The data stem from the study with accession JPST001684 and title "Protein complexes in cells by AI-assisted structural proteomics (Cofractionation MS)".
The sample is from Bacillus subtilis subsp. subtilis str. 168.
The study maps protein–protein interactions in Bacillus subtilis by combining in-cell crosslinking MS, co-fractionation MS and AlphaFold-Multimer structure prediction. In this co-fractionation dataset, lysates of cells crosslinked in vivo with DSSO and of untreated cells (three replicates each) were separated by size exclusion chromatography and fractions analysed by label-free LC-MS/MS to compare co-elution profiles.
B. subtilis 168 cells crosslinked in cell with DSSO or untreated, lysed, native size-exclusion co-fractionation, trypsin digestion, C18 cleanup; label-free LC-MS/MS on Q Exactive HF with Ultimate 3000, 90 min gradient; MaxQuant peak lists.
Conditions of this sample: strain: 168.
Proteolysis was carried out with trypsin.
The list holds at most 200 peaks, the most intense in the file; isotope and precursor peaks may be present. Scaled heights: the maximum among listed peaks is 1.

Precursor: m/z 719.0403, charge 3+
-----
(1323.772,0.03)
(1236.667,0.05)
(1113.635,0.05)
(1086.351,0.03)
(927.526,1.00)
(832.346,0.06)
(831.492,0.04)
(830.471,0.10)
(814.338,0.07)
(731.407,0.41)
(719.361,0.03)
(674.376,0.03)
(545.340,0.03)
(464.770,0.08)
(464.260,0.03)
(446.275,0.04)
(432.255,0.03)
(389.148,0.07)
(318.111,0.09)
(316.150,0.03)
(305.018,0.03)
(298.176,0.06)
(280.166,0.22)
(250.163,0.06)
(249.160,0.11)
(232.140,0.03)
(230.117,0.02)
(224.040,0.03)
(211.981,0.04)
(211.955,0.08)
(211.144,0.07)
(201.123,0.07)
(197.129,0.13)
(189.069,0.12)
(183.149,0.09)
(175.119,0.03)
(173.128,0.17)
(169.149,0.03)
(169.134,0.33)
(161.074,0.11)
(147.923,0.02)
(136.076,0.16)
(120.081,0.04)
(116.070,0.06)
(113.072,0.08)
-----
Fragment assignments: none made
Interpretation: no confident match
Observed mass: 2154.099 Da